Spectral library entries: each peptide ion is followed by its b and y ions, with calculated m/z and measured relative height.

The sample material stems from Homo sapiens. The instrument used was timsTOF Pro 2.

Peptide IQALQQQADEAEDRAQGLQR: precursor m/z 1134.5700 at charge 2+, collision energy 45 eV
242.15 53 b2
313.19 47 b3
554.33 45 b5
828.48 100 y7
943.51 57 y8
996.51 24 b9
1272.63 22 y11
1440.66 53 b13

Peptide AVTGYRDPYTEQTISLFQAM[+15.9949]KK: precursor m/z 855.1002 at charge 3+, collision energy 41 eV
275.21 55 y2
422.24 9 y3
430.72 20 b8^2+
441.25 24 y7^2+
484.77 100 y8^2+
492.25 21 b5
493.28 21 y4
512.25 11 b9^2+
541.31 20 y9^2+
591.83 72 y10^2+
621.34 32 y5
627.29 14 b11^2+
648.35 9 b6
691.32 31 b12^2+
720.38 19 y12^2+
741.85 48 b13^2+
763.37 9 b7
768.41 63 y6
770.91 61 y13^2+
841.90 61 b15^2+
860.43 22 b8
881.49 24 y7
900.96 36 y15^2+
968.52 13 y8
1023.49 44 b9
1071.53 9 b19^2+
1081.61 9 y9
1124.54 65 b10
1146.57 9 y19^2+
1182.66 25 y10
1197.09 42 y20^2+
1253.58 25 b11
1310.71 18 y11
1482.69 34 b13
1595.77 9 b14

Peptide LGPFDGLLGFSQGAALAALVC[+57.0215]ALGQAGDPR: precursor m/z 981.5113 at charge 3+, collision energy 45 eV
272.17 100 y2
387.20 25 y3
444.22 47 y4
515.26 15 y5
572.28 11 y11^2+
587.28 44 b6
643.32 23 y6
700.34 50 y7
700.37 70 b7
813.42 46 y8
813.45 85 b8
870.47 10 b9
884.46 77 y9
1017.54 57 b10
1044.49 11 y10
1143.56 35 y11
1232.63 40 b12
1431.73 27 b15
1544.81 52 b16
1615.85 26 b17

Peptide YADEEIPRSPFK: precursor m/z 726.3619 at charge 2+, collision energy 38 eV
294.18 28 y2
350.13 49 b3
391.23 26 y3
478.27 23 y4
479.18 40 b4
608.22 82 b5
634.37 7 y5
721.30 6 b6
731.42 100 y6
844.50 29 y7
973.55 29 y8
974.46 34 b8
1061.49 30 b9
1102.59 38 y9
1217.62 64 y10
1288.65 7 y11
1305.61 6 b11

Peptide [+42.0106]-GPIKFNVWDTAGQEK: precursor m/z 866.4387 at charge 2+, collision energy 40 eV
461.24 81 y4
532.27 45 y5
633.32 56 y6
748.35 91 y7
934.43 88 y8
1147.54 100 y10
1200.60 59 b10
1294.61 16 y11
1422.70 17 y12

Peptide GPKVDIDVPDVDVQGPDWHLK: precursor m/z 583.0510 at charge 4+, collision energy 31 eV
382.24 95 b4
397.26 9 y3
490.75 100 y8^2+
497.27 18 b5
568.30 18 b11^2+
610.36 21 b6
698.36 16 y5
725.38 25 b7
739.38 53 b14^2+
824.45 44 b8
852.44 12 y7
980.49 8 y8
1194.59 23 y10

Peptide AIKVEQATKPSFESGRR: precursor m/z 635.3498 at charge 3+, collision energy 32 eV
412.29 46 b4
468.24 31 y8^2+
532.29 36 y9^2+
541.33 45 b5
582.81 89 y10^2+
618.33 11 y11^2+
682.36 11 y12^2+
746.88 77 y13^2+
787.41 50 b15^2+
796.41 100 y14^2+
860.46 50 y15^2+
917.00 53 y16^2+
969.57 26 b9

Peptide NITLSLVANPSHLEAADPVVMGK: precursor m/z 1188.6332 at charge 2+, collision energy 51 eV
335.17 59 y3
434.24 22 y4
529.30 24 b5
533.31 11 y5
630.36 40 y6
642.38 28 b6
741.45 34 b7
745.39 23 y7
812.49 100 b8
816.43 11 y8
887.47 13 y9
1016.51 13 y10
1129.59 23 y11
1360.76 26 b13
1450.74 11 y14
1560.84 33 b15
1564.78 63 y15